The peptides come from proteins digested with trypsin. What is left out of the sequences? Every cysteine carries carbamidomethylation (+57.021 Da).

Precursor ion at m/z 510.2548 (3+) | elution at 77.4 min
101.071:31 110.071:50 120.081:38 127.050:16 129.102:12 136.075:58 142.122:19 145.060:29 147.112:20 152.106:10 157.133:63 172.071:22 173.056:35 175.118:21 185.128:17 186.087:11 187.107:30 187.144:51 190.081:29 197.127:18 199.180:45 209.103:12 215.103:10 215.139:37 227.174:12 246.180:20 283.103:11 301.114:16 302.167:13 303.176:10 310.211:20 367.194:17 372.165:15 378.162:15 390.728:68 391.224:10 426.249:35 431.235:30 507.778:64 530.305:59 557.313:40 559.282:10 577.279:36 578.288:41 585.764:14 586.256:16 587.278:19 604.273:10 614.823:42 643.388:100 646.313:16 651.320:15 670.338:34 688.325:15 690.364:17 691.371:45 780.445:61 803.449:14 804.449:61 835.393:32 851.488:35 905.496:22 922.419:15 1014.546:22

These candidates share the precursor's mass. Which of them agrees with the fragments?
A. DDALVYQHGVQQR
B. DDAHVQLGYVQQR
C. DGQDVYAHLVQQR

Candidate C.

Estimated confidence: firm, 99%
Fragment ions:
immonium Q: 101.07
immonium H: 110.07
immonium Y: 136.08
a2: 145.06
b2: 173.06
y1: 175.12
internal GQ: 186.09
internal DV-CO: 187.11
internal AH: 209.10
internal DV: 215.10
b3-H2O: 283.10
b3: 301.11
y2: 303.18
internal YAH: 372.17
internal DVY: 378.16
y6²⁺: 390.73
y7²⁺: 426.25
y3: 431.24
y8²⁺: 507.78
y4: 530.31
y9²⁺: 557.31
y10²⁺: 614.82
y5: 643.39
y11-NH3²⁺: 670.34
y6: 780.45
y7: 851.49
y8: 1014.55